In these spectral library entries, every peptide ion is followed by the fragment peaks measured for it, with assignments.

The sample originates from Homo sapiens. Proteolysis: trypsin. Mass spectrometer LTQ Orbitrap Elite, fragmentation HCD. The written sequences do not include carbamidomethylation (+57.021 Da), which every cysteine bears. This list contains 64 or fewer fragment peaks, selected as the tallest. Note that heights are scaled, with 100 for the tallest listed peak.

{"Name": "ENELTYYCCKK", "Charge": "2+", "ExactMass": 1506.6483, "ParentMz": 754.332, "msms": [[102.055,30,"a1"],[103.022,11],[129.055,18],[129.102,35,"y1-18"],[130.087,10,"y1-17"],[131.071,34],[136.076,20,"Imm-Y"],[147.113,18,"y1"],[149.081,25],[160.043,23],[175.119,20],[176.020,26],[178.053,100],[199.072,10],[201.124,10],[203.020,10],[205.107,12],[209.056,10],[210.025,53],[211.758,16],[212.042,16],[223.119,12],[226.082,46,"b2-18"],[244.093,41,"b2"],[248.069,14],[256.130,10],[260.041,21],[275.209,10,"y2"],[279.145,10],[289.133,18],[327.131,18],[329.193,15],[338.099,30],[355.125,60,"b3-18"],[373.136,51,"b3"],[435.241,16,"y3"],[445.227,24],[449.162,13,"int. CCK"],[511.728,10,"y7^2"],[551.247,11],[569.259,13,"b5-18"],[595.268,32,"y4"],[623.352,19],[692.037,11],[705.897,30],[706.379,96],[706.708,64],[707.038,26],[727.354,19],[740.390,15],[740.716,13],[745.329,14,"p-18^2"],[745.825,23,"p-17^2"],[758.330,51,"y5"],[762.363,14],[809.439,34],[894.970,13],[921.396,56,"y6"],[949.005,10],[968.001,15],[1022.443,79,"y7"],[1050.541,16],[1135.526,27,"y8"],[1264.579,13,"y9"]]}
Reliability: 0.99

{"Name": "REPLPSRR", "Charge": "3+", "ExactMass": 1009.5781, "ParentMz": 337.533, "msms": [[101.071,5],[112.087,19,"Imm-R-17"],[115.087,5],[129.102,15],[140.082,7],[157.108,11,"y1-18"],[173.127,10],[175.119,76,"y1"],[183.150,17,"int. PL-28"],[199.107,12,"int. EP-28"],[211.144,6,"int. PL"],[212.817,18],[227.102,9,"int. EP"],[228.485,9],[234.649,8],[241.129,15],[249.643,20,"y4-17^2"],[258.157,36,"y4^2"],[269.125,7,"b2-17"],[276.005,4],[286.152,100,"b2"],[297.154,8],[317.850,8],[325.856,7],[331.530,17,"p-18^3"],[331.859,57,"p-17^3"],[333.714,8],[359.202,6],[363.224,52,"y6^2"],[366.179,6,"b3-17"],[383.205,58,"b3"],[400.236,5],[401.224,13,"y3-17"],[418.251,6,"y3"],[418.739,15,"b7^2"],[420.228,5],[426.741,7],[427.746,44,"y7^2"],[439.735,5],[448.247,17],[456.761,18],[468.295,21,"a4"],[473.282,11],[476.273,11],[480.265,8],[496.288,33,"b4"],[498.280,65,"y4-17"],[515.305,48,"y4"],[696.388,4],[872.862,4],[937.953,5],[941.840,5]]}
Reliability: 0.99